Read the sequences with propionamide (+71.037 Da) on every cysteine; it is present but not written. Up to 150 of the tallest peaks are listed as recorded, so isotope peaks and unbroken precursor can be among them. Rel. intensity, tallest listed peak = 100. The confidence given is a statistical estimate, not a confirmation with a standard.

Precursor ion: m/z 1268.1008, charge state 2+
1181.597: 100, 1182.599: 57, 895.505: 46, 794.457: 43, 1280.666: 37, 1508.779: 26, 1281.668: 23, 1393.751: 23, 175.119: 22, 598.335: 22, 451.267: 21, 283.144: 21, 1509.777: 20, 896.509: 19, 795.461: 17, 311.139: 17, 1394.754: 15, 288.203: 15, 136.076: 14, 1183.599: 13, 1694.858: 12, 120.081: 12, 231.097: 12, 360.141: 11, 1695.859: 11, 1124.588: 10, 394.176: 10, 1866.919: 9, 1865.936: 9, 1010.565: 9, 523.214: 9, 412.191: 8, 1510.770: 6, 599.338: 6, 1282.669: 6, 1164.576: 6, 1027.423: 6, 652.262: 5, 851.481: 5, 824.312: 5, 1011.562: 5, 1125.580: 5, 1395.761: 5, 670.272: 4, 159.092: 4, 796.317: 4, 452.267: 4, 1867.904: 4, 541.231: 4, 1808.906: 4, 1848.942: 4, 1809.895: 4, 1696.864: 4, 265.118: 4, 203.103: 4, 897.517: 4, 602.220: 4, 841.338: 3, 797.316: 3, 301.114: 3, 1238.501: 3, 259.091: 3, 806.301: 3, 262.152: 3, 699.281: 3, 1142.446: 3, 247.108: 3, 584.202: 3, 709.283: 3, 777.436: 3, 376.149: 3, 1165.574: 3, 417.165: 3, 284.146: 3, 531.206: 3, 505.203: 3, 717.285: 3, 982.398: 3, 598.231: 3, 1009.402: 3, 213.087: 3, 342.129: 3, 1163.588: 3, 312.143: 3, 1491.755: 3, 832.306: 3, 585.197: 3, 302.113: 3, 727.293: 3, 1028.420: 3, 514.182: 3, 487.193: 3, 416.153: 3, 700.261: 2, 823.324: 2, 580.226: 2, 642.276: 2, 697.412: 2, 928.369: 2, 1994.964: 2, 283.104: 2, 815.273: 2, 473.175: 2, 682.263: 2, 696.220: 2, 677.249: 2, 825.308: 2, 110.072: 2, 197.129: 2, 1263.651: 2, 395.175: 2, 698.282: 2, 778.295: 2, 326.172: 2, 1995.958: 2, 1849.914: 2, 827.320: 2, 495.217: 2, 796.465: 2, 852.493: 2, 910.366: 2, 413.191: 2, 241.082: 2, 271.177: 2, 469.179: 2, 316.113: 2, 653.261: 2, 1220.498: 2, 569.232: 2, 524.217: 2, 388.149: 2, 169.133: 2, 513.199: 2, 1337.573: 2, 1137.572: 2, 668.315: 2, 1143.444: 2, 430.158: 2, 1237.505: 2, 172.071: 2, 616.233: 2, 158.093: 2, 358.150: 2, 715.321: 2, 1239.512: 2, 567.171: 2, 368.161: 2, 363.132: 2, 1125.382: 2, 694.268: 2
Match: FYTEEGNWDLVGNDTPVFYLR
Confidence: very strong, 99%
Runners-up: n/a
Modifications: none
Molecular formula: C118H163N27O36
Bond coverage: 16 of 20
Precursor neutral mass: 2534.187 Da
Order taken from the database: F1-Y2, G12-D14, P16-V17
Peaks accounted for:
1181.597,y10
1182.599,y10 M+1
895.505,y7
794.457,y6
1280.666,y11
1508.779,y13
1281.668,y11 M+1
1393.751,y12
175.119,y1
598.335,y4
451.267,y3
283.144,a2
1509.777,y13 M+1
896.509,y7 M+1
795.461,y6 M+1
311.139,b2
1394.754,y12 M+1
288.203,y2
136.076,imm Y
1183.599,y10 M+2
1694.858,y14
120.081,imm F
231.097,TE internal
360.141,TEE internal
1695.859,y14 M+1
394.176,b3-H2O
1865.936,y16
412.191,b3
1510.770,y13 M+2
599.338,y4 M+1
1282.669,y11 M+2
1164.576,y10-NH3
1027.423,b8
652.262,b5-H2O
824.312,b7-NH3
1395.761,y12 M+2
670.272,b5
159.092,imm W
452.267,y3 M+1
541.231,b4
1808.906,y15
1809.895,y15 M+1
1696.864,y14 M+2
265.118,YT internal
203.103,TE-CO internal
897.517,y7 M+2
841.338,b7
301.114,EGN internal
1238.501,b10-NH3
259.091,EE internal
1142.446,b9
247.108,YT-H2O internal
709.283,b6-H2O
777.436,y6-NH3
1165.574,y10-NH3 M+1
417.165,TEEG internal
284.146,a2 M+1
1009.402,b8-H2O
213.087,TE-H2O internal
342.129,TEE-H2O internal
1163.588,y10-H2O
312.143,b2 M+1
1491.755,y13-NH3
302.113,WD internal
727.293,b6
1028.420,b8 M+1
487.193,EGNW internal
823.324,b7-H2O
642.276,a5
1994.964,y17
283.104,EGN-H2O internal
825.308,b7-NH3 M+1
197.129,PV internal
1263.651,y11-NH3
1995.958,y17 M+1
796.465,y6 M+2
413.191,b3 M+1
241.082,EE-H2O internal
271.177,y2-NH3
316.113,EEG internal
653.261,b5-H2O M+1
388.149,GNDT internal
169.133,PV-CO internal
1337.573,b11-NH3
1143.444,b9 M+1
430.158,EEGN internal
172.071,GN internal
158.093,y1-NH3
358.150,GNW internal
1239.512,b10-NH3 M+1

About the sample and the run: Cleavage enzyme: trypsin. The experiment used Q Exactive as its mass spectrometer.